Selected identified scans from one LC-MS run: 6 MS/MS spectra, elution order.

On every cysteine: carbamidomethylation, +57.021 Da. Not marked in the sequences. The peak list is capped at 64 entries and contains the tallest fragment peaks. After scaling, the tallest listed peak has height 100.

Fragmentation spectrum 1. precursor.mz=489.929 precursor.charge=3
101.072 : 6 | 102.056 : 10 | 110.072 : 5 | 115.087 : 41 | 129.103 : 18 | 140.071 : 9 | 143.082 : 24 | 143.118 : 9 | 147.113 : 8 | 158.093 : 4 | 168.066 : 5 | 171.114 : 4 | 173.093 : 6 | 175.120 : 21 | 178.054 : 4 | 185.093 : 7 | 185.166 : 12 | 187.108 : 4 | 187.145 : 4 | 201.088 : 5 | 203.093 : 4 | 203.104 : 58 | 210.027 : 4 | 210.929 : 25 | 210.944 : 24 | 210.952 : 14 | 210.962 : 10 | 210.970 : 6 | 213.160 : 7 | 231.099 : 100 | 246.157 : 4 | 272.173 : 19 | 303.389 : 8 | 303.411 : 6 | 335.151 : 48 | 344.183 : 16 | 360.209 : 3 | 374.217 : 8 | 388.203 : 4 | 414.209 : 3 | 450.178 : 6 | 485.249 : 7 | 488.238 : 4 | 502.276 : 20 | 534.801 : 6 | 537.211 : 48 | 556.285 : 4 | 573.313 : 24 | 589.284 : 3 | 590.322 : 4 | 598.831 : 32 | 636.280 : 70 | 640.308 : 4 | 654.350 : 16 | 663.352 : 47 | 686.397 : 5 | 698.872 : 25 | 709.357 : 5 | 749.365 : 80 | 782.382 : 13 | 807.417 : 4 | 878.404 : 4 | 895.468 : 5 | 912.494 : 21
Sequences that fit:
- AAEQRPEIAQQAR (prob. 0.99)
Explained peaks: 101.072: Imm-Q, 102.056: Imm-E, 115.087: a2, 143.082: b2, 158.093: y1-NH3, 175.120: y1, 246.157: y2, 374.217: y3, 414.209: internal-EQR, 485.249: y4-NH3, 502.276: y4, 534.801: y9^2, 556.285: b5, 573.313: y5, 590.322: y10-NH3^2, 598.831: y10^2, 654.350: y11-H2O^2, 663.352: y11^2, 686.397: y6, 698.872: y12^2, 782.382: b7, 895.468: b8, 912.494: y8

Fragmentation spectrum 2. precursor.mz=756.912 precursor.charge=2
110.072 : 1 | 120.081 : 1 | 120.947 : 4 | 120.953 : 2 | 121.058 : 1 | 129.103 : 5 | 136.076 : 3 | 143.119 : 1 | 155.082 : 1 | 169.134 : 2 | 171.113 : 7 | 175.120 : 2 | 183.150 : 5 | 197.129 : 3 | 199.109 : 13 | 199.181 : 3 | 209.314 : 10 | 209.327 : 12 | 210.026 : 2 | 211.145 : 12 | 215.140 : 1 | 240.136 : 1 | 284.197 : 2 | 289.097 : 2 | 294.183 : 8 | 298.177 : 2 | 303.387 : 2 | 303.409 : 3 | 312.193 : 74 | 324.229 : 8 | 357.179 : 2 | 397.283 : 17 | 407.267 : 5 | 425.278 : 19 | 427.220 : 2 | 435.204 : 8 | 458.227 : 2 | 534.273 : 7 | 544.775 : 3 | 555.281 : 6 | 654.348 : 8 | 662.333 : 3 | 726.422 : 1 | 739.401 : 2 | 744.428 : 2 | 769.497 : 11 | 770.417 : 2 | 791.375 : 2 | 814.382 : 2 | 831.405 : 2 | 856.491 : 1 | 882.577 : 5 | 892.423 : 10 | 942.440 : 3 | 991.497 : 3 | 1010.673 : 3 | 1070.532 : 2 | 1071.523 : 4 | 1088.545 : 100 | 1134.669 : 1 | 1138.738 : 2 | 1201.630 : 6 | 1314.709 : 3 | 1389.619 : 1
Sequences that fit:
- TPLIPVTEQVCQK (prob. 0.99)
Explained peaks: 129.103: y1-H2O, 169.134: internal-PV-CO, 171.113: a2, 183.150: internal-PL-CO, 197.129: internal-PV, 199.109: b2, 211.145: internal-PL, 284.197: a3, 289.097: internal-CQ, 294.183: b3-H2O, 298.177: internal-PVT, 312.193: b3, 324.229: internal-PLI, 357.179: internal-EQV, 397.283: a4, 407.267: b4-H2O, 425.278: b4, 427.220: internal-PVTE, 435.204: y3, 458.227: internal-VTEQ, 534.273: y4, 544.775: y9^2, 555.281: internal-PVTEQ, 654.348: internal-PVTEQV, 662.333: y5, 791.375: y6, 892.423: y7, 991.497: y8, 1070.532: y9-H2O, 1071.523: y9-NH3, 1088.545: y9, 1201.630: y10, 1314.709: y11
Probably mixed in: ATTTQKLPLVIATR (2+), giving 175.120: y1, 744.428: b7, 769.497: y7, 882.577: y8, 1010.673: y9, 1138.738: y10

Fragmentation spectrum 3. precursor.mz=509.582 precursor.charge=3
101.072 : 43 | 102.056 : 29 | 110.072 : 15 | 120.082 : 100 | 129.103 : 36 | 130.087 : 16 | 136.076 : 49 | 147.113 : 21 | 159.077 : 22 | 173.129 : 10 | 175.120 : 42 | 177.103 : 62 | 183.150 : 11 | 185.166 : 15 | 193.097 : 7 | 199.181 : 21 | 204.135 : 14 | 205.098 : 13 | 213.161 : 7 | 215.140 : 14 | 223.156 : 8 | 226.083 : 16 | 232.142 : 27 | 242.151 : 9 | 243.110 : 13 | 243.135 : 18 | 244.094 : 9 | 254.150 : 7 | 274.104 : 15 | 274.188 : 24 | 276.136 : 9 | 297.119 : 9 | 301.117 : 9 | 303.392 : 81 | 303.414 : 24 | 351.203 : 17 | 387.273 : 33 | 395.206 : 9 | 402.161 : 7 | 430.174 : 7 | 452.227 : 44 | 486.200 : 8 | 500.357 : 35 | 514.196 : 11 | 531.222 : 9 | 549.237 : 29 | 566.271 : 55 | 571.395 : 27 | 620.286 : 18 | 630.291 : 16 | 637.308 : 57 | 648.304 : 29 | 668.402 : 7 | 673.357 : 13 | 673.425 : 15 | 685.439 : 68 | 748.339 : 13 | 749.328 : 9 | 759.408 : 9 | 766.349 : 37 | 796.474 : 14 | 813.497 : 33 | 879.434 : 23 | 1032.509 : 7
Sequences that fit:
- TGDQFVLEANGYGR (prob. 0.99)
Explained peaks: 101.072: Imm-Q, 102.056: Imm-E, 120.082: Imm-F, 136.076: Imm-Y, 159.077: b2, 175.120: y1, 185.166: internal-VL-CO, 213.161: internal-VL, 215.140: internal-LE-CO, 232.142: y2, 243.110: internal-ANG, 243.135: internal-LE, 244.094: internal-DQ, 274.104: b3, 276.136: internal-QF, 301.117: internal-GDQ, 395.206: y3, 402.161: b4, 452.227: y4, 531.222: b5-H2O, 549.237: b5, 566.271: y5, 620.286: y6-NH3, 630.291: b6-H2O, 637.308: y6, 648.304: b6, 748.339: y7-H2O, 749.328: y7-NH3, 766.349: y7, 879.434: y8

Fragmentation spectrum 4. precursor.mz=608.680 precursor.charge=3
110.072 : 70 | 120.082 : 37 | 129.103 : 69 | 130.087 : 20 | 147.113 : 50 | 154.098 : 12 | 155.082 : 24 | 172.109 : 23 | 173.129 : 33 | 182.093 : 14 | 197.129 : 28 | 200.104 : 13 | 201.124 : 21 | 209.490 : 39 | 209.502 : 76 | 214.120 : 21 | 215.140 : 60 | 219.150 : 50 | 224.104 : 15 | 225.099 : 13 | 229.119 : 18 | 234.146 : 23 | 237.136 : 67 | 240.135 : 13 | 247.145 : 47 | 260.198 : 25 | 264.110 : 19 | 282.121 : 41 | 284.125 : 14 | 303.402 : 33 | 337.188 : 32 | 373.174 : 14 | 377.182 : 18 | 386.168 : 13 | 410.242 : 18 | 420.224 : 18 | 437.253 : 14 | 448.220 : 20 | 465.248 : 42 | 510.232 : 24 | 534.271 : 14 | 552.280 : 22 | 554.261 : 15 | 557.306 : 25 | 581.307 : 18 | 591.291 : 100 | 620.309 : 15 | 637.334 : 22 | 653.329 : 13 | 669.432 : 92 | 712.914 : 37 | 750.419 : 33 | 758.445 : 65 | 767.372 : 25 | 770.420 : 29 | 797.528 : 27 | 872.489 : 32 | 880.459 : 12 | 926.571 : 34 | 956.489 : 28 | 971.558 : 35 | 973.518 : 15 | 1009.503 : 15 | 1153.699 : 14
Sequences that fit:
- QATVGDVNIEKPGALALK (prob. 0.90)
Explained peaks: 129.103: y1-H2O, 130.087: y1-NH3, 147.113: y1, 172.109: a2, 182.093: b2-H2O, 200.104: b2, 260.198: y2, 284.125: b3-NH3, 373.174: internal-TVGD, 386.168: internal-GDVN, 410.242: internal-PGALA, 554.261: b6-H2O, 653.329: b7-H2O, 669.432: y7, 712.914: y14^2, 767.372: b8-H2O, 797.528: y8, 880.459: b9-H2O, 926.571: y9, 1009.503: b10-H2O, 1153.699: y11

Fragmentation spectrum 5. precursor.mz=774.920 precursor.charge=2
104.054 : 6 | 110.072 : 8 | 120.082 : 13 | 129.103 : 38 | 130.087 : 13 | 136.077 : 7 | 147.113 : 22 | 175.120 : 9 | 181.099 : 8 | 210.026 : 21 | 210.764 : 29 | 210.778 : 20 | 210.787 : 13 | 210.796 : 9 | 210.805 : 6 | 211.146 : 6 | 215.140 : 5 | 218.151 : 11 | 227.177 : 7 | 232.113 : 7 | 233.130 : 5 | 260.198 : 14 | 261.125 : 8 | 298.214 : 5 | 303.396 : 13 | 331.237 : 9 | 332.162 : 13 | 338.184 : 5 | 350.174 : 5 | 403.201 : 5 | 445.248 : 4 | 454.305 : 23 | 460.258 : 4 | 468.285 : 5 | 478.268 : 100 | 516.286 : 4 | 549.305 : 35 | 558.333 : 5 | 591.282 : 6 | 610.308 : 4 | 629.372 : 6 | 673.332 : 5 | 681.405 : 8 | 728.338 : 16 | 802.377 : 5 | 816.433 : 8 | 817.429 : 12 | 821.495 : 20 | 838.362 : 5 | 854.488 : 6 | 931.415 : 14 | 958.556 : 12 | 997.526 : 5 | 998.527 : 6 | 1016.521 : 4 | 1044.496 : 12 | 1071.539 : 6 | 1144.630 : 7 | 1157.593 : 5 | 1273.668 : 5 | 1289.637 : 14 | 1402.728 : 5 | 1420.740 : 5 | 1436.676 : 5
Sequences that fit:
- KFEADHPFVFAIK (prob. 0.99)
Explained peaks: 110.072: Imm-H, 120.082: Imm-F, 129.103: y1-H2O, 130.087: y1-NH3, 147.113: y1, 260.198: y2, 331.237: y3, 591.282: b5, 728.338: b6, 821.495: y7, 958.556: y8, 1071.539: b9, 1144.630: y10, 1273.668: y11, 1289.637: b11, 1402.728: b12, 1420.740: y12
Probably mixed in: SRESAAAEELIQNQTLEPPLK (3+), giving 454.305: y4, 673.332: b7, 802.377: b8, 931.415: b9, 1157.593: b11

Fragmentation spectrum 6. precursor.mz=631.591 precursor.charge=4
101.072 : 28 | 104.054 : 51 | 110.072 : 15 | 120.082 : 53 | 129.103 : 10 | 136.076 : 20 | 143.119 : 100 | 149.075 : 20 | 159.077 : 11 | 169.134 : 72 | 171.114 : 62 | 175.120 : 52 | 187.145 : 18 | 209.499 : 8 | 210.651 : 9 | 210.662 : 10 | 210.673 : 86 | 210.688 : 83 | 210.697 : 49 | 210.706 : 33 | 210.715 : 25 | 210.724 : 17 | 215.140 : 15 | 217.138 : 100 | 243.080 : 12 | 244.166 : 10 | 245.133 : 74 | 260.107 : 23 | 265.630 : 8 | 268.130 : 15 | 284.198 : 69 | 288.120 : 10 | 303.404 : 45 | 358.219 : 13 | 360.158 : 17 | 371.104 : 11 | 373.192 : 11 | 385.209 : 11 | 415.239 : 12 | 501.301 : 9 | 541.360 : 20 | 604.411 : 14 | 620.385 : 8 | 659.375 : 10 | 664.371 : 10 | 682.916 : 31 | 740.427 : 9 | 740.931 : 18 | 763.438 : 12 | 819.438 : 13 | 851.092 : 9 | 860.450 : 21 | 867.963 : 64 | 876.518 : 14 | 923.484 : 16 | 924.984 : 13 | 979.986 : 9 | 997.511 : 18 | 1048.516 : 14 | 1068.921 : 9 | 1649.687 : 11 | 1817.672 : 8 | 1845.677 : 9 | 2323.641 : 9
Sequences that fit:
- GILMLMQPCDHIIEIAFPLRR (prob. 0.90)
Explained peaks: 101.072: Imm-Q, 104.054: Imm-M, 110.072: Imm-H, 120.082: Imm-F, 143.119: a2, 171.114: b2, 175.120: y1, 284.198: b3, 358.219: internal-ILM, 373.192: internal-LMQ, 415.239: b4, 501.301: y8^2, 541.360: y4, 682.916: y11^2, 740.427: y12^2

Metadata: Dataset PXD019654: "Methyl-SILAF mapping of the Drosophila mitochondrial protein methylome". The sample material stems from Drosophila melanogaster. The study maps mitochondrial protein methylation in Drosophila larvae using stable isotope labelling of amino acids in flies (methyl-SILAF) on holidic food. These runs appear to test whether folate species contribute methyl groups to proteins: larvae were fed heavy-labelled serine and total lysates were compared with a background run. Peptides were produced with trypsin as the protease. Fragmentation was carried out by HCD.